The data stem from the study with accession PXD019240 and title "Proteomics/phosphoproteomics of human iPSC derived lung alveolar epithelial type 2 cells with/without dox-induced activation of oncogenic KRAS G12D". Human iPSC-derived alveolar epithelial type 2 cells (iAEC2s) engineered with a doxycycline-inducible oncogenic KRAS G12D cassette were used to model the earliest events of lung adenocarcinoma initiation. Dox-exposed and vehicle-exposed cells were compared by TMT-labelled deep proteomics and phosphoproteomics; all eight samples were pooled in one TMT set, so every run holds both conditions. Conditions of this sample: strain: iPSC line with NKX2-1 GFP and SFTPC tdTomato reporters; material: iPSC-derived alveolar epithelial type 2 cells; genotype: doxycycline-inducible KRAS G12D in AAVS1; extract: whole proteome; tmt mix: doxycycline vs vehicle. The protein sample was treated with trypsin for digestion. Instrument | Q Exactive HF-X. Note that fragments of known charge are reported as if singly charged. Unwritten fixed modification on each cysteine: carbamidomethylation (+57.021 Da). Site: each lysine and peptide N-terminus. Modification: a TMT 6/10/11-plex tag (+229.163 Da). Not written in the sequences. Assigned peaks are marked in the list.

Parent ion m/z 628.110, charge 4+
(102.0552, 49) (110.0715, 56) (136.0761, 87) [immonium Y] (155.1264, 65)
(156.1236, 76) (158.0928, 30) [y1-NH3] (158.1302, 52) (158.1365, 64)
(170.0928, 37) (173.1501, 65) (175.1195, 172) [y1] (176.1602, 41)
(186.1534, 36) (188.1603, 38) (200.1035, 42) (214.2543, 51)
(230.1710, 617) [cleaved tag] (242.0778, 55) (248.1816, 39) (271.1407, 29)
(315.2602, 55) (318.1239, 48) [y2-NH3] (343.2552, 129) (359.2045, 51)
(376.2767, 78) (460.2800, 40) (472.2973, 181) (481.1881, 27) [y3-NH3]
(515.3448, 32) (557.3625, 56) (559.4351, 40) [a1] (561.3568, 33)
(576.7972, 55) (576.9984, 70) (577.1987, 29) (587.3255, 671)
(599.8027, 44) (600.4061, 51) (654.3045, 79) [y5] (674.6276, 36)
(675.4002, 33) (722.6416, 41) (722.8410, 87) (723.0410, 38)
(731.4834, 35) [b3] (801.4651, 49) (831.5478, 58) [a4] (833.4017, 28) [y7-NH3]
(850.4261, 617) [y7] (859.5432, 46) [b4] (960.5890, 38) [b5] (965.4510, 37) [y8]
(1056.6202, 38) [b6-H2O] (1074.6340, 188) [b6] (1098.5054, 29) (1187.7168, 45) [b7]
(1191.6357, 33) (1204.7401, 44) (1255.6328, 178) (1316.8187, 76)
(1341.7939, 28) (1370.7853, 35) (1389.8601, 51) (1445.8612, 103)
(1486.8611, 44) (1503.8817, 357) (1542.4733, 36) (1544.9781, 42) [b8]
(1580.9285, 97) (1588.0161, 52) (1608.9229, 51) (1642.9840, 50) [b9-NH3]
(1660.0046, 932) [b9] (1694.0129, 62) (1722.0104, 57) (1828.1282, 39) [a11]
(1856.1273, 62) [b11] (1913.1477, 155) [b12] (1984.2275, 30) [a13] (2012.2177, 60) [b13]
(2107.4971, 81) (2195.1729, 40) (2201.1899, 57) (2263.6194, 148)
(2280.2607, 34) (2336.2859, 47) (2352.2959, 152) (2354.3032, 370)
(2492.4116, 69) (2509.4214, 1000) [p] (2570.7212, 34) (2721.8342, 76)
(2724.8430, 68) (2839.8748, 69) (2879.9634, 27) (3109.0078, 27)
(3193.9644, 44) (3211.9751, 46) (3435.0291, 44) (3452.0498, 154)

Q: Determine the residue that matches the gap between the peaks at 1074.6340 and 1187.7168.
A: For a gap of 113.0828, the match is leucine or isoleucine (L/I), with residue mass 113.0841.

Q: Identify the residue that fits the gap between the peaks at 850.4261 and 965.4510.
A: gap=115.0249; residue=aspartate (D); residue mass=115.0269

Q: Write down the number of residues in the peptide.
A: Peptide length = 16 residues.

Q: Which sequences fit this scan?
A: KGSQTNLKDPVGVYCR
Reliability: 0.99

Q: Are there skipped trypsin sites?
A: No cut occurred after K1 and K8, so the count is 2.

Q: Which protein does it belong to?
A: Kinesin-like protein KIF23 (KIF23, Q02241), residues 16 to 31.